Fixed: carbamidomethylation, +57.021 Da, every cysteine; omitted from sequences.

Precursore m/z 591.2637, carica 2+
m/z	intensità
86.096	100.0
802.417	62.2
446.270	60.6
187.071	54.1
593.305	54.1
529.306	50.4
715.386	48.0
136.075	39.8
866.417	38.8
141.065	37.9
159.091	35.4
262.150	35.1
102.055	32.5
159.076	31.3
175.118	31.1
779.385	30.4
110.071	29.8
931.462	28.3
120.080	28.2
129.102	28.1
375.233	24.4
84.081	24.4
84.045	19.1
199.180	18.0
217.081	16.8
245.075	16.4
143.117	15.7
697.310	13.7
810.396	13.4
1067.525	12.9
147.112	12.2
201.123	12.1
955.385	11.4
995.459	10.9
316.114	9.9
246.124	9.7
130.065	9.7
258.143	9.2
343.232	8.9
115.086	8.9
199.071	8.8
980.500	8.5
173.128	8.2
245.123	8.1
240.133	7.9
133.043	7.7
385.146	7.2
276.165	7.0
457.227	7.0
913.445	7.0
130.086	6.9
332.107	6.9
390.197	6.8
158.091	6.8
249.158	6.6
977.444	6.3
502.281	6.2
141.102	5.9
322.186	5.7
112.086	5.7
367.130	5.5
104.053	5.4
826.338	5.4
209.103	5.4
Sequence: ADESWM[Oxidation]ALSR, firm
PTMs: oxidation on M6 | Formula: C49H76N14O18S | Precursor error: -4.6 ppm | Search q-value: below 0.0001 | Observed mass: 1180.513 Da | Residues whose order the peaks leave open: A1-D2
Marked peaks:
- 84.045: Imm-E-H2O
- 86.096: Imm-L/I
- 102.055: Imm-E
- 104.053: Imm-M
- 112.086: Imm-R-NH3
- 158.091: y1-NH3
- 159.076: a2
- 159.091: Imm-W
- 173.128: int(LS-CO)
- 175.118: y1
- 187.071: b2
- 199.071: int(ES-H2O)
- 201.123: int(LS)
- 217.081: int(ES)
- 245.075: int(DE)
- 245.123: y2-NH3
- 262.150: y2
- 316.114: b3
- 332.107: int(DES)
- 375.233: y3
- 390.197: y6(2+)
- 446.270: y4
- 529.306: y5-CH4SO
- 593.305: y5
- 715.386: y6-CH4SO
- 779.385: y6
- 802.417: y7-CH4SO
- 866.417: y7
- 931.462: y8-CH4SO
- 977.444: y8-H2O
- 995.459: y8

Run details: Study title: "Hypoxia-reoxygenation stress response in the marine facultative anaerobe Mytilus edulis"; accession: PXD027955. Organism(s): Mytilus edulis. Experimental condition: material: digestive gland mitochondria; extract: phosphoprotein enrichment; treatment: hypoxia-reoxygenation (10 min anoxia, 15 min reoxygenation). Proteins were subjected to digestion with trypsin. Instrument | Q Exactive.